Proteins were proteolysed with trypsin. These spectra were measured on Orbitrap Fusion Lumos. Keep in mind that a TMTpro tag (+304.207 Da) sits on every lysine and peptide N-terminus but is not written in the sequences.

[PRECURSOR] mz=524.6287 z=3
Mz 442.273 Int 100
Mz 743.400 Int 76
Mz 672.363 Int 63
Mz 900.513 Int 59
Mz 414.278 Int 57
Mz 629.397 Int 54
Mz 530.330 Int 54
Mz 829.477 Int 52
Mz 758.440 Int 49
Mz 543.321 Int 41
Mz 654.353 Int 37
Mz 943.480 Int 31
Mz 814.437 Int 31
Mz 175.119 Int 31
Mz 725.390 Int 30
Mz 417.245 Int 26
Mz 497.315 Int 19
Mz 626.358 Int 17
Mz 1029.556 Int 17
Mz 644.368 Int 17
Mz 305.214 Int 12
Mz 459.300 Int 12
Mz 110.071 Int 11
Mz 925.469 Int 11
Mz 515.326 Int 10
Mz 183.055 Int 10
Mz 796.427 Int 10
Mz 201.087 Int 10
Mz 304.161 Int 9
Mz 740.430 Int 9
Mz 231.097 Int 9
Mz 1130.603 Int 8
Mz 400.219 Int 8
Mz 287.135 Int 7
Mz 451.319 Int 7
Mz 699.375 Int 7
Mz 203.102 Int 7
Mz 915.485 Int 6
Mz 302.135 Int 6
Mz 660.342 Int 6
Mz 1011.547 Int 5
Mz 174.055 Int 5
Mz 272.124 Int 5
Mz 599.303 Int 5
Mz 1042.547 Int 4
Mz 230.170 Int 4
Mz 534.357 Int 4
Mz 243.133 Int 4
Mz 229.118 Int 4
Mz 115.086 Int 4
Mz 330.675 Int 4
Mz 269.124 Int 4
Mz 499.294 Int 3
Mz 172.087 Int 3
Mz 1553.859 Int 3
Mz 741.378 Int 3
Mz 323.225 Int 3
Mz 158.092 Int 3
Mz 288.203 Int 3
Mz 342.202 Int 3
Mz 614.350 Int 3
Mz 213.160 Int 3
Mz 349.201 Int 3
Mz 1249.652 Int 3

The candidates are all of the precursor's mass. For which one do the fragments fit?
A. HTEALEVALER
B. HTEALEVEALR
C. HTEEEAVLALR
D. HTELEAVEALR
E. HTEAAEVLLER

Option E: HTEAAEVLLER. b and y ions matched: 12 for A, 11 for B, 9 for C, 9 for D and 17 for E.

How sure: almost certain, 99%
Ion assignments: 110.071 is imm H; 158.092 is y1-NH3; 175.119 is y1; 201.087 is int. EA; 203.102 is int. TE-CO; 213.160 is int. VL; 229.118 is int. EV; 231.097 is int. TE; 243.133 is int. LE; 272.124 is int. EAA; 287.135 is y2-NH3; 302.135 is int. TEA; 304.161 is y2; 305.214 is intact tag; 342.202 is int. EVL; 400.219 is y3-NH3; 414.278 is a1; 417.245 is y3; 442.273 is b1; 515.326 is a2; 530.330 is y4; 543.321 is b2; 629.397 is y5; 644.368 is a3; 654.353 is b3-H2O; 672.363 is b3; 725.390 is b4-H2O; 740.430 is y6-H2O; 743.400 is b4; 758.440 is y6; 796.427 is b5-H2O; 814.437 is b5; 829.477 is y7; 900.513 is y8; 915.485 is a6; 925.469 is b6-H2O; 943.480 is b6; 1011.547 is y9-H2O; 1029.556 is y9; 1042.547 is b7; 1130.603 is y10